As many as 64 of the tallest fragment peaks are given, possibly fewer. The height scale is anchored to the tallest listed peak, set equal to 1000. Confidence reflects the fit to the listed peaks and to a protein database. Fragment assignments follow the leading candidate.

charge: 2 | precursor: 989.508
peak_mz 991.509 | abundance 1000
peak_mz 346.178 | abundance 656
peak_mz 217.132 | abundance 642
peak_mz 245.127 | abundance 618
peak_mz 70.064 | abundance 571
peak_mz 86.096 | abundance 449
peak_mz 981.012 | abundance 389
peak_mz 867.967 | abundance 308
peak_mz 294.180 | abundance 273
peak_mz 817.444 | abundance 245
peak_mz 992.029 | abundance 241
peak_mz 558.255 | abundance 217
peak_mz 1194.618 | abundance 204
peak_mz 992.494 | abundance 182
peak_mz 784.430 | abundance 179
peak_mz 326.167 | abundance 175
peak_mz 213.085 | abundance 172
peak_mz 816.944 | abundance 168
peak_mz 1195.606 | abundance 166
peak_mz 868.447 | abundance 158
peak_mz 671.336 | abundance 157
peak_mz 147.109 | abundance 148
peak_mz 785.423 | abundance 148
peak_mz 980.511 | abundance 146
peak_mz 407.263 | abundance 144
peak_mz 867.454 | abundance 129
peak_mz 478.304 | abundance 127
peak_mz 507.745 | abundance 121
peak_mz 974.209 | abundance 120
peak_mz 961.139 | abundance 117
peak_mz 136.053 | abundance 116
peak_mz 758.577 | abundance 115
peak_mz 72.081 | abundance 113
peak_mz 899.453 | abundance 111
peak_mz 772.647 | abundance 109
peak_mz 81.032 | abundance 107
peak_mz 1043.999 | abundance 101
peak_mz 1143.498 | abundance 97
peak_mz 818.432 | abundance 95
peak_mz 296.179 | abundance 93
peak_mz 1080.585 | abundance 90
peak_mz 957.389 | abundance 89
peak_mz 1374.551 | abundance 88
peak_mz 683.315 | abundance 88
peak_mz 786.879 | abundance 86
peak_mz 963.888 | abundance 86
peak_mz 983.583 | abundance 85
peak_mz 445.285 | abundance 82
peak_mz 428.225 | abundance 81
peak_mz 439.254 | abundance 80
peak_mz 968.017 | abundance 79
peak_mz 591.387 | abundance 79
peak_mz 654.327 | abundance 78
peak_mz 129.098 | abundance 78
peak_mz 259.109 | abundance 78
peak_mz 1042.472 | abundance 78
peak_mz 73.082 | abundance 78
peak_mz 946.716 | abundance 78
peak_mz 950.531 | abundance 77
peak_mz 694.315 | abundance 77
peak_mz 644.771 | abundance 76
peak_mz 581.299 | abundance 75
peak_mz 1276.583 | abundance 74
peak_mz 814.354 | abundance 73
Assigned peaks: 346.178 is b3, 217.132 is a2, 245.127 is b2, 70.064 is immonium P, 86.096 is immonium L/I, 981.012 is p-NH3 2+, 294.180 is y2, 817.444 is y14 2+ isotope, 558.255 is b5, 1194.618 is y10, 784.430 is b7, 816.944 is y14 2+, 671.336 is b6, 980.511 is p-H2O 2+, 407.263 is y3, 867.454 is y15 2+, 478.304 is y4, 72.081 is immonium V, 899.453 is b8, 439.254 is int. PDLI, 591.387 is y5, 950.531 is y8
Proposed sequence: PFTPDLIDEMEVLALFK (confident)
Calculated monoisotopic mass: 1977.0169 Da
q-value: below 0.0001
From protein: TIGR02647 family protein (PP_0181, Q88RE9)
Residues: 2-18
Organism: Pseudomonas putida
Order not shown by the fragments: P1-F2, P4-D5, M10-V12, F16-K17

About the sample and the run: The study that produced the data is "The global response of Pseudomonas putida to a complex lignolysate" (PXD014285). The sample analysed here came from Pseudomonas putida KT2440. The sample: strain: KT2440; material: cell pellet; time: 10 hours. Proteins were digested with trypsin. Mass spectrometer: 6550 iFunnel Q-TOF LC/MS.